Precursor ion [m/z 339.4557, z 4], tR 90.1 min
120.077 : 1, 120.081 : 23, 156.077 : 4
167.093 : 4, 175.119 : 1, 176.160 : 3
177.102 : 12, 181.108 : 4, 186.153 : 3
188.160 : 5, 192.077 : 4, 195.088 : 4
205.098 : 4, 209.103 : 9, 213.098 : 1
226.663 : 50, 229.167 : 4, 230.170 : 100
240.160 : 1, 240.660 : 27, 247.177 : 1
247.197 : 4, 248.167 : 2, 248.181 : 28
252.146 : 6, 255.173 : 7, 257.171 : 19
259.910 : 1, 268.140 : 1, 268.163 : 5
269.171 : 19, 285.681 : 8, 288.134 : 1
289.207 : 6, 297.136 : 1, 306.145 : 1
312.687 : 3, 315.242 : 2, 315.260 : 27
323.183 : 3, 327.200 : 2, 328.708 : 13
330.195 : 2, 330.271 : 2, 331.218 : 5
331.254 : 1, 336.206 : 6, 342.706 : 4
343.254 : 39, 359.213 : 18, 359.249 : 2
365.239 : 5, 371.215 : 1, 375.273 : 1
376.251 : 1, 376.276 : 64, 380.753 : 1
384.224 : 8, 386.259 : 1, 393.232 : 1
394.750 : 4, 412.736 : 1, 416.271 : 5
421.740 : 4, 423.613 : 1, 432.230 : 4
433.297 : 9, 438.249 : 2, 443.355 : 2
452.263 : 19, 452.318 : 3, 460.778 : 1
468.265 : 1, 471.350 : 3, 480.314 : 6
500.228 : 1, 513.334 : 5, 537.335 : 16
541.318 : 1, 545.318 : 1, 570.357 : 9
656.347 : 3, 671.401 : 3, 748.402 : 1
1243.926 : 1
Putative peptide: (+229.16)-LHGFTGHK(+229.16) (prob. 0.99)
Calculated mass: 1353.7923 Da; Error: +1.0 ppm; Cleavages seen: 7 of 7; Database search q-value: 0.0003; Protein: Spermatogenesis-associated protein 20 (SPATA20, Q8TB22); Residues: 656-663; Taxon: Homo sapiens; Order taken from the database: none
Peak labels: 376.276: y1, 513.334: y2, 257.171: y2²⁺, 570.357: y3, 285.681: y3²⁺, 671.401: y4, 336.206: y4²⁺, 438.249: y6²⁺, 343.254: b1, 480.314: b2, 240.660: b2²⁺, 537.335: b3, 269.171: b3²⁺, 342.706: b4²⁺, 393.232: b5²⁺, 421.740: b6²⁺, 359.249: y1-NH3, 327.200: y4-H2O²⁺, 384.224: b5-H2O²⁺, 412.736: b6-H2O²⁺, 315.260: a1, 452.318: a2, 167.093: int. HG-CO, 177.102: int. GF-CO, 195.088: int. HG, 205.098: int. GF, 288.134: int. GFT-H2O, 306.145: int. GFT, 120.081: immonium F, 230.170: tag ion

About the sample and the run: Source species: Homo sapiens. Digestion: trypsin. The mass spectrometer used was Q Exactive, with HCD as the fragmentation method.